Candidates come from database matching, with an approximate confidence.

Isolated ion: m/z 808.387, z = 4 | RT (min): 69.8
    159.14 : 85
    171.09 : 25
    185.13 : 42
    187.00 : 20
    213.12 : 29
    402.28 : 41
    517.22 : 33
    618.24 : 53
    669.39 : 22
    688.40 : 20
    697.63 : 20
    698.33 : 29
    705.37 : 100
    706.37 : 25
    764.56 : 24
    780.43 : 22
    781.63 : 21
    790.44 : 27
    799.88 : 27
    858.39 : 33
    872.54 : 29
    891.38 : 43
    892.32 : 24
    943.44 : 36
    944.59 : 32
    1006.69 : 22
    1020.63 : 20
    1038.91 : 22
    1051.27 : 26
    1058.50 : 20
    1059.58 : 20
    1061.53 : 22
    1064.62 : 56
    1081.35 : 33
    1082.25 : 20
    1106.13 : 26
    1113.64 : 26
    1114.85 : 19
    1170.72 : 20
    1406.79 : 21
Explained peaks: y3+ = 402.28, y4+ = 517.22, y5+ = 618.24, y6+ = 705.37, y7+ = 891.38, y8+ = 1020.63, y12++ = 790.44, y17++ = 1081.35, b2+ = 213.12, b12++ = 669.39, b18++ = 1106.13, b19++ = 1170.72, a2+ = 185.13, imm(W) = 159.14, y6+ isotope = 706.37, y7+ isotope = 892.32
What it could be:
1. VLPKDDIEC(cam)PLGWKWEDEEWSTDLNR | 0.99
Formula: C144H212N36O47S
Bonds covered: 10 of 25
Organism: Homo sapiens
Measured neutral mass: 3229.519 Da

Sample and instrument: Species: Homo sapiens. The sample: material: skeletal muscle biopsy; clinical group: healthy (no neuromuscular disorder); extract: whole tissue protein lysate, tryptic digest. Protease: trypsin. Acquisition details: instrument Orbitrap Fusion Lumos, fragmentation HCD. Expect fragment mass errors of up to 0.5 m/z.